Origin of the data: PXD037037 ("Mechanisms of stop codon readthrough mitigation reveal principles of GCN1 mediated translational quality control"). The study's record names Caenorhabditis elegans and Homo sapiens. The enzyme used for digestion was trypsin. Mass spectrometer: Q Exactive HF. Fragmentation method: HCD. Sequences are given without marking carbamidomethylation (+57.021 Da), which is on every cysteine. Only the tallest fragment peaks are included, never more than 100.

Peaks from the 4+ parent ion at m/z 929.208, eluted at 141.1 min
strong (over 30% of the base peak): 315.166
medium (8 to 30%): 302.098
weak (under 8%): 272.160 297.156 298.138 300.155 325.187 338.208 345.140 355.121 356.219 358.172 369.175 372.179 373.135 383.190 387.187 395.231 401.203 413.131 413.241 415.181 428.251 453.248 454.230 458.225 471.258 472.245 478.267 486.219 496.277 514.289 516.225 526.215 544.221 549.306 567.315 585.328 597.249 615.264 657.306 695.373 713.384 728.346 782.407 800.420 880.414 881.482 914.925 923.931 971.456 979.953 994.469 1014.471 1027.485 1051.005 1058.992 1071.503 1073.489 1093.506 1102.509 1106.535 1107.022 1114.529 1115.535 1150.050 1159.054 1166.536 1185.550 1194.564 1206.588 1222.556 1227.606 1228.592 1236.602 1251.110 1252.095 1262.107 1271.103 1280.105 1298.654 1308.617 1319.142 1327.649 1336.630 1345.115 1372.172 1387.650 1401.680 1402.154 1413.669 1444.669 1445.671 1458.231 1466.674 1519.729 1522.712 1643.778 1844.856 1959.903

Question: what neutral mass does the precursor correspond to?
That works out to 3712.803 Da: (m/z − 1.00728) × 4.

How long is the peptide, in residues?
35 amino acid residues.

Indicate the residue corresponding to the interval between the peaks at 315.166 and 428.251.
The interval measures 113.085 and matches leucine or isoleucine (L/I), residue mass 113.084.

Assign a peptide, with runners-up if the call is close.
EILGTAQSVGCTIDGQHPHDIIESIAN[+0.9840]GEIEIPAQ 0.95

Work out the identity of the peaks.
y3 315.166, N[+0.9840]GE internal 302.098, b5-H2O 496.277, AN[+0.9840]GE internal 373.135, b3-H2O 338.208, b6-H2O 567.315, y4 428.251, N[+0.9840]GEI internal 415.181, b21^2+ 1115.535, b3 356.219, y3-H2O 297.156, LGT internal 272.160, y3-NH3 298.138, b24-H2O^2+ 1271.103, b8-H2O 782.407, b29^2+ 1522.712, b7 713.384, IAN[+0.9840] internal 300.155, ESIA internal 401.203, b6 585.328, b5 514.289, b25-H2O^2+ 1327.649, b9-H2O 881.482, TIDG internal 387.187, y9 971.456, b20^2+ 1058.992, GTAQ internal 358.172, b23-H2O^2+ 1227.606, b21-NH3^2+ 1107.022, b26^2+ 1372.172, b14 1445.671, b25^2+ 1336.630, HPH internal 372.179, b4-H2O 395.231, b7-H2O 695.373, b18-H2O^2+ 923.931, b31^2+ 1643.778, b4 413.241, b24^2+ 1280.105, b8 800.420, b23^2+ 1236.602, y20^2+ 1106.535

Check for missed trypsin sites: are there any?
Missed cleavages: none.